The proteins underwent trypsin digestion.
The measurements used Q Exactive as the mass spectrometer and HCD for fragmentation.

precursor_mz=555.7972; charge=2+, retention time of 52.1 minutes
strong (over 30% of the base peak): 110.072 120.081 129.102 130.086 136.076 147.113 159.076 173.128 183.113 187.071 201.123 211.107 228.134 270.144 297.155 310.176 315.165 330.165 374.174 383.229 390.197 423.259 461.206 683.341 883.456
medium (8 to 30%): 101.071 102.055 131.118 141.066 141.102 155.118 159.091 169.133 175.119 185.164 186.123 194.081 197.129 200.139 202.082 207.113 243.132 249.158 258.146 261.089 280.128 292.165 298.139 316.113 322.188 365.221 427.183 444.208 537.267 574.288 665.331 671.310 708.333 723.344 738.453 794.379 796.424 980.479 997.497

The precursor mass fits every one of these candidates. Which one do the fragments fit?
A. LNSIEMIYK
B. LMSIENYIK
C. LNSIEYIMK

LNSIEMIYK, option A. The b and y ion matches total 9 for A, 4 for B and 7 for C.

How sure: 99%
Interpreted peaks: 147.113 = y1, 310.176 = y2, 423.259 = y3, 683.341 = y5, 796.424 = y6, 883.456 = y7, 997.497 = y8, 228.134 = b2, 315.165 = b3, 129.102 = y1-H2O, 130.086 = y1-NH3, 292.165 = y2-H2O, 537.267 = y4-NH3, 665.331 = y5-H2O, 980.479 = y8-NH3, 211.107 = b2-NH3, 297.155 = b3-H2O, 298.139 = b3-NH3, 671.310 = b6-NH3, 200.139 = a2, 330.165 = int(SIE), 374.174 = int(IEM), 444.208 = int(NSIE), 461.206 = int(SIEM), 102.055 = Imm-E, 136.076 = Imm-Y